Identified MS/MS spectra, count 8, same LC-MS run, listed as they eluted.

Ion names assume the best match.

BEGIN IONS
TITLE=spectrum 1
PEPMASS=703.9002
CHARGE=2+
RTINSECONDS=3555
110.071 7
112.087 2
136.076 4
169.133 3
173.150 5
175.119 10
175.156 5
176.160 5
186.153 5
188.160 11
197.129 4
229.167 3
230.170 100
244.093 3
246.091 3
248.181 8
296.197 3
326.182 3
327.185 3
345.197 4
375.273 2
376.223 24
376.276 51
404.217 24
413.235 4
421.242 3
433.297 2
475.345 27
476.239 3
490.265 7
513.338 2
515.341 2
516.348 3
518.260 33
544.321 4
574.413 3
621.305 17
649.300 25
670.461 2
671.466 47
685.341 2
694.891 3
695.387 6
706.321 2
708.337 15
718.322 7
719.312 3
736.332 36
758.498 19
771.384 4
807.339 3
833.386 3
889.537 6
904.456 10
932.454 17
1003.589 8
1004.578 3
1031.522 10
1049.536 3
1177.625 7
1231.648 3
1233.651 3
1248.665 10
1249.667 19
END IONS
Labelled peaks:
internal PV-CO	169.13
internal PV	197.13
intact tag	230.17
internal NM	246.09
internal PVV	296.20
a1	376.22
y1	376.28
b1	404.22
y2	475.35
a2	490.27
b2	518.26
y3	574.41
a3	621.31
b3	649.30
y4	671.47
precursor-H2O²⁺	694.89
precursor-NH3²⁺	695.39
a4	708.34
b4-H2O	718.32
b4-NH3	719.31
b4	736.33
y5	758.50
b5	833.39
y6	889.54
a6	904.46
b6	932.45
y7	1003.59
b7	1031.52
Likeliest peptide: [+229.1629]-C[+71.0371]NMSPVVK[+229.1629]
Match confidence: good, 90%

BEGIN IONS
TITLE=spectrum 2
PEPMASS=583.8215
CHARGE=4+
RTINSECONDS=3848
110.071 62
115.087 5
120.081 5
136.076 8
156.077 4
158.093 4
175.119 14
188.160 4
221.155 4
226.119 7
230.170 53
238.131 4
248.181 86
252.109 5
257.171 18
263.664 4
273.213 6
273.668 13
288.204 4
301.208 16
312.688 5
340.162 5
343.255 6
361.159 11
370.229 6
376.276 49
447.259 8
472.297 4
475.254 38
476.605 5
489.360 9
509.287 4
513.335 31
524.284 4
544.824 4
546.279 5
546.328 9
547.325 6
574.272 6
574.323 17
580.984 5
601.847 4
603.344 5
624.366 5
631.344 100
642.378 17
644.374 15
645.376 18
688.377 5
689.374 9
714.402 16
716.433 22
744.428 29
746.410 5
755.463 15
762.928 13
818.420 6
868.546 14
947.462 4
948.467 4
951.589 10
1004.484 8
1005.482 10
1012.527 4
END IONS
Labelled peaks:
imm. H	110.07
internal PQ	226.12
intact tag	230.17
internal NH	252.11
y2²⁺	257.17
a1	273.21
b1	301.21
y3-H2O²⁺	312.69
internal PQN	340.16
y1	376.28
a2	447.26
b2	475.25
y2	513.34
a3	546.33
internal PPQNH	574.27
b3	574.32
y3-H2O	624.37
b4	631.34
y3	642.38
a5	716.43
b5	744.43
y4	755.46
y5	868.55
y6-CH4SO	951.59
Likeliest peptide: [+229.1629]-AC[+71.0371]VGLPPQNHM[+15.9949]LLEHK[+229.1629]
Match confidence: good, 90%

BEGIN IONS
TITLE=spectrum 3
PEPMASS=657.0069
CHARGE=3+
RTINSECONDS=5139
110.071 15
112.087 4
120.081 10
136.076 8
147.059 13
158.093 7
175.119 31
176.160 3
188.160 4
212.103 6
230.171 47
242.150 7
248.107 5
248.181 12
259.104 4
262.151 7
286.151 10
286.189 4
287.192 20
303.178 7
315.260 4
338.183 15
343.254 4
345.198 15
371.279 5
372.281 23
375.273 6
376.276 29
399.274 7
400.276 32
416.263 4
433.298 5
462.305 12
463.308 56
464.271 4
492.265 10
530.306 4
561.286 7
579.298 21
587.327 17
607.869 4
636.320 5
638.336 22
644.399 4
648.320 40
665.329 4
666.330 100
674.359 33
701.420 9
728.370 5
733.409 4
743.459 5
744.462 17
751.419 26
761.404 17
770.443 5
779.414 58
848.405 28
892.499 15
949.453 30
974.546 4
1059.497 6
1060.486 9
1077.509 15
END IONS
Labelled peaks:
imm. R-NH3	112.09
imm. F	120.08
y1-NH3	158.09
y1	175.12
intact tag	230.17
internal IQ	242.15
internal SGN	259.10
y2-NH3	286.15
y2	303.18
b1	345.20
y3	416.26
a2	464.27
b2	492.27
y4	530.31
b3-H2O	561.29
b3	579.30
y5	587.33
a4	638.34
b4-H2O	648.32
b4	666.33
y6	674.36
a5	751.42
b5-H2O	761.40
b5	779.41
y7	848.41
b6	892.50
y8	949.45
y9-H2O	1059.50
y9-NH3	1060.49
y9	1077.51
Likeliest peptide: [+229.1629]-DFSSIIQTC[+71.0371]SGNIQR
Match confidence: good, 90%

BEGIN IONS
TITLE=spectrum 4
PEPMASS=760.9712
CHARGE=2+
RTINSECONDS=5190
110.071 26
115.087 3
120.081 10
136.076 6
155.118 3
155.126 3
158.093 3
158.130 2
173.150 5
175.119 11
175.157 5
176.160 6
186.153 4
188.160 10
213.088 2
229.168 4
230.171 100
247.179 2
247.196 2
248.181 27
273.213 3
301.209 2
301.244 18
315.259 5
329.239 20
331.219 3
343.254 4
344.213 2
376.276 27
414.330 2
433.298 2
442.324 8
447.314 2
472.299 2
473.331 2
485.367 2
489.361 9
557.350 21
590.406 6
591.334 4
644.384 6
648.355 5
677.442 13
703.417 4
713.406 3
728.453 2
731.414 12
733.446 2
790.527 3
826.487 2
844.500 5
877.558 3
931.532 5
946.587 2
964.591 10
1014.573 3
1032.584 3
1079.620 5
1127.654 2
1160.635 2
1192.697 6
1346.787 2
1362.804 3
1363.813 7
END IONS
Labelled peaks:
intact tag	230.17
a1	301.24
b1	329.24
y1	376.28
a2	414.33
b2	442.32
y2	489.36
b3	557.35
y3	590.41
b4	644.38
y4	677.44
a5	703.42
b5-H2O	713.41
b5	731.41
y5	790.53
b6-H2O	826.49
b6	844.50
y6	877.56
b7	931.53
y7-H2O	946.59
y7	964.59
b8-H2O	1014.57
b8	1032.58
y8	1079.62
b9-H2O	1127.65
y9	1192.70
Likeliest peptide: (+229.16)-VLDSSISTLK(+229.16)
Match confidence: firm, 99%
Modified residues: a TMT 6/10/11-plex tag on the N-terminus and a TMT 6/10/11-plex tag on K10; Molecular formula: C62[13C]8H123N13[15N]2O21; Residues whose order the peaks leave open: none

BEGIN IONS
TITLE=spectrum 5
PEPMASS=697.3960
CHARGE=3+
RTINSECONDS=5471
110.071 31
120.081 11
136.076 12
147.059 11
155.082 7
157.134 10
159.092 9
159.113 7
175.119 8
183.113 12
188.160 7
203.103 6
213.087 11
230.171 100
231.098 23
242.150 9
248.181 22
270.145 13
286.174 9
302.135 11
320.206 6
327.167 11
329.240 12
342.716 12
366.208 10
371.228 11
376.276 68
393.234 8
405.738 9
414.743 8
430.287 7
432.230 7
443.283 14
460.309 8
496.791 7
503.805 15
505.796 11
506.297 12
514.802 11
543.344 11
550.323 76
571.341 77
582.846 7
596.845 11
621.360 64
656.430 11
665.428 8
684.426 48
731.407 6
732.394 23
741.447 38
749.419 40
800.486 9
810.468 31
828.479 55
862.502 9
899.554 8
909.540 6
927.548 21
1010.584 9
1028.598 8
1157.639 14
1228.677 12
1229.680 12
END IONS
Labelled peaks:
internal TE-CO	203.10
internal TE-H2O	213.09
intact tag	230.17
internal TE	231.10
internal QI	242.15
internal TEA	302.14
b1	329.24
y1	376.28
b2	443.28
a3	543.34
y2	550.32
b3	571.34
y3	621.36
a4	656.43
b4	684.43
y4-H2O	731.41
y4-NH3	732.39
b5	741.45
y4	749.42
a6	800.49
b6-H2O	810.47
b6	828.48
y5	862.50
a7	899.55
b7-H2O	909.54
b7	927.55
b8-H2O	1010.58
b8	1028.60
b9	1157.64
b10	1228.68
b10 M+1	1229.68
Likeliest peptide: [+229.1629]-VNQIGSVTEAIQAC[+71.0371]K[+229.1629]
Match confidence: good, 90%

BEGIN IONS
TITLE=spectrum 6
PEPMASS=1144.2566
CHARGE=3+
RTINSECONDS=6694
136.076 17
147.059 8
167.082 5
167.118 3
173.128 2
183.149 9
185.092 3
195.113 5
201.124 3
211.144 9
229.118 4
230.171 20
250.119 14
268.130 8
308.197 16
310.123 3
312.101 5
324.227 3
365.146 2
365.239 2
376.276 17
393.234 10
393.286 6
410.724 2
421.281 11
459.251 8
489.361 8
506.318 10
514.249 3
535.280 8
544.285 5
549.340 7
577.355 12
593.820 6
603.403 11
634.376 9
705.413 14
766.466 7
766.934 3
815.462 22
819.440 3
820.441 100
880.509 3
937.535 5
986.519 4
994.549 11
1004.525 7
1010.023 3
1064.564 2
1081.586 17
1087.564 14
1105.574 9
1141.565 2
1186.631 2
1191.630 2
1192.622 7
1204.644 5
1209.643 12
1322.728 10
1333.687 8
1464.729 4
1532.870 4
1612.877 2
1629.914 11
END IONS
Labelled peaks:
imm. Y	136.08
internal PS-H2O	167.08
internal PP-CO	167.12
internal TV-CO	173.13
internal PI-CO	183.15
internal PS	185.09
internal PP	195.11
internal TV	201.12
internal PI	211.14
internal VE	229.12
intact tag	230.17
internal PPI	308.20
internal PII	324.23
a1	365.24
y1	376.28
b1	393.23
internal PPII	421.28
y2	489.36
b2	506.32
internal PSTVE	514.25
internal PPIIQ	549.34
b3	577.36
y3	603.40
b4	634.38
b5	705.41
y4	766.47
y12²⁺	766.93
y13²⁺	815.46
b6	820.44
y5	880.51
y6	937.54
b8-H2O	986.52
y7	994.55
b8	1004.53
y8-NH3	1064.56
y8	1081.59
b9-H2O	1087.56
b9	1105.57
b10-H2O	1186.63
y9-H2O	1191.63
y9-NH3	1192.62
b10	1204.64
y9	1209.64
y10	1322.73
b11	1333.69
b12	1464.73
y12	1532.87
y13-NH3	1612.88
y13	1629.91
Likeliest peptide: [+229.1629]-YLAGADPSTVEMC[+71.0371]YPPIIQSGGNYNLK[+229.1629]
Match confidence: good, 90%

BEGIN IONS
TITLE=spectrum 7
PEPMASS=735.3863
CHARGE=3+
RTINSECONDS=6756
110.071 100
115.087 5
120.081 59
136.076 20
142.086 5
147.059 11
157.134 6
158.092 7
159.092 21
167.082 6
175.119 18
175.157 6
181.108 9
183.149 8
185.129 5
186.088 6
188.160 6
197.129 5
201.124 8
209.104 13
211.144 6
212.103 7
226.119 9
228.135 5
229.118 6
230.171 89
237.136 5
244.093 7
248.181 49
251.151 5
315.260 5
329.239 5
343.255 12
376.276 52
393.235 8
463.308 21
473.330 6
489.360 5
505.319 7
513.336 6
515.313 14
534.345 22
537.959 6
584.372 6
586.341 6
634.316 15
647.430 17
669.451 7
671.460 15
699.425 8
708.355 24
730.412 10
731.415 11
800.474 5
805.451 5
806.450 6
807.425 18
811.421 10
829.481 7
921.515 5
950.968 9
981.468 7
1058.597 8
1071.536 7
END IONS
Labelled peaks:
imm. F	120.08
imm. Y	136.08
imm. W	159.09
intact tag	230.17
y1	376.28
b1	393.24
y2	463.31
y3	534.35
y4	647.43
b3	708.36
b4	807.43
b5	981.47
Likeliest peptide: [+229.1629]-YWEVC[+71.0371]SFNEVLASK[+229.1629]
Match confidence: good, 90%

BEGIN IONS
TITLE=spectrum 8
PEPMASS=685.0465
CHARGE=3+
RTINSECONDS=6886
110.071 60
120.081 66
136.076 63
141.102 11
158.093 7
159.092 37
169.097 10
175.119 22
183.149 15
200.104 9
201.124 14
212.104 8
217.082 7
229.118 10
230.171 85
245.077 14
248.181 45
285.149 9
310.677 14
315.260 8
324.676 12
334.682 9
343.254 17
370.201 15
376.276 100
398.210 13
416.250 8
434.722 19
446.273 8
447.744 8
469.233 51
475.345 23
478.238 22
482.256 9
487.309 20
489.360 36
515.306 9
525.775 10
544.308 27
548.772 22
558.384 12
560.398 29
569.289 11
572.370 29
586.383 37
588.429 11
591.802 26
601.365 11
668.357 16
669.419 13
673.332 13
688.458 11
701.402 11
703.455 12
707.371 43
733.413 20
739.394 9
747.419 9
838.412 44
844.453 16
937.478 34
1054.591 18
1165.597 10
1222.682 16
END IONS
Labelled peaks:
imm. Y	136.08
imm. W	159.09
intact tag	230.17
y1	376.28
b1	416.25
y2	489.36
b2	544.31
y3	560.40
y4	688.46
b3	707.37
b4	838.41
b5	937.48
b7	1165.60
Likeliest peptide: (+229.16)-WQYMVLDEAQALK(+229.16)
Match confidence: firm, 99%
Modified residues: a TMT 6/10/11-plex tag on the N-terminus and a TMT 6/10/11-plex tag on K13; Molecular formula: C89[13C]8H151N19[15N]2O25S; Residues whose order the peaks leave open: L6-D7, E8-A9
Another precursor seems to contribute: (+229.16)-LSGVM(+15.99)VPAPIQDLEALR [z=3] - y1 175.12, b3 487.31, y5 601.37, b5 733.41, y7 844.45, y9 1054.59, y11 1222.68

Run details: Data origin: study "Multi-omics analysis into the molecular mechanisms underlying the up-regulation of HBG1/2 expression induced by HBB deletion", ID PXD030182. Source species: Homo sapiens. The study asks how homozygous knockout of HBB in the human erythroid progenitor cell line HUDEP2 leads to up-regulation of HBG1/2 (fetal globin). Wild-type and HBB-knockout cells (three biological replicates each) were compared by ATAC-seq, RNA-seq, TMT-labelled proteomics and TiO2-enriched phosphoproteomics. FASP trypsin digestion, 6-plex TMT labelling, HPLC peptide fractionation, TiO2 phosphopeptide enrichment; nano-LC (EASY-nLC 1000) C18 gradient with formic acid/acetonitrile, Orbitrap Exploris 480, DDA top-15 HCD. Recorded for this sample: strain: HUDEP2; material: cells; mixed conditions: wild type and HBB knockout. Proteins were subjected to digestion with trypsin. These are HCD spectra.